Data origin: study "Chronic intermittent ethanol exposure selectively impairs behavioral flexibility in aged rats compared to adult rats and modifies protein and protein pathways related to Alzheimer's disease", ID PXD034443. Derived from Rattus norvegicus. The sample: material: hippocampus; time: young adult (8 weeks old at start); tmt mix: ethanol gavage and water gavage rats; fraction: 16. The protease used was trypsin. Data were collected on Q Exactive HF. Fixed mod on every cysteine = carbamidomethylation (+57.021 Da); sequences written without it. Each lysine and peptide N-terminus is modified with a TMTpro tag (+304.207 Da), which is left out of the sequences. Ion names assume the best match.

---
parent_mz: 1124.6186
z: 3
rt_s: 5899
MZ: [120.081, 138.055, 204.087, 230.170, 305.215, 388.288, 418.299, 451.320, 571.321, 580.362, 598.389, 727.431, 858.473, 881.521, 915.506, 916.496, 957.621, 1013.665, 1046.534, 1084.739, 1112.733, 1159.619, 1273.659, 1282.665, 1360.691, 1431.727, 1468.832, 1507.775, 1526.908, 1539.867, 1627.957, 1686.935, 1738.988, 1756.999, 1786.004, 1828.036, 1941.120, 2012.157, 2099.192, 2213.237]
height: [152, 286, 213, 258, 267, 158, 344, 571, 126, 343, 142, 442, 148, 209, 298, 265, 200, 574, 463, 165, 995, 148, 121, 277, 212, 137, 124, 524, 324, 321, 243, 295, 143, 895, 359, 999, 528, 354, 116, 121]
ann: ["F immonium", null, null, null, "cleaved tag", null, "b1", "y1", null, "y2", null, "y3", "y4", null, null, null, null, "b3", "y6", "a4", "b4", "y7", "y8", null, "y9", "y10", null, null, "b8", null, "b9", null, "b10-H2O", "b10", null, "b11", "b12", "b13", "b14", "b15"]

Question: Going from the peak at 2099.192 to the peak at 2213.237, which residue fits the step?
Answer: It works out to 114.045, which fits asparagine (N) (residue mass 114.043).

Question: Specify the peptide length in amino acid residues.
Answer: 22 amino acid residues.

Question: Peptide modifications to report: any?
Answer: No, there is none to report.

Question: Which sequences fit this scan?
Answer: IYKVPSTETEALASNLMGMFEK, very high, 99%

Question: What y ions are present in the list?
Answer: y1, y2, y3, y4, y6, y7, y8, y9 and y10.

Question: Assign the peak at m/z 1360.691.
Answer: For m/z 1360.691, the assignment is y9: the last 9 residues (SNLMGMFEK), charge 1+.

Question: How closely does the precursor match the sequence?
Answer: Taking 1124.6186 as the calculated m/z, the error equals 0.0 ppm.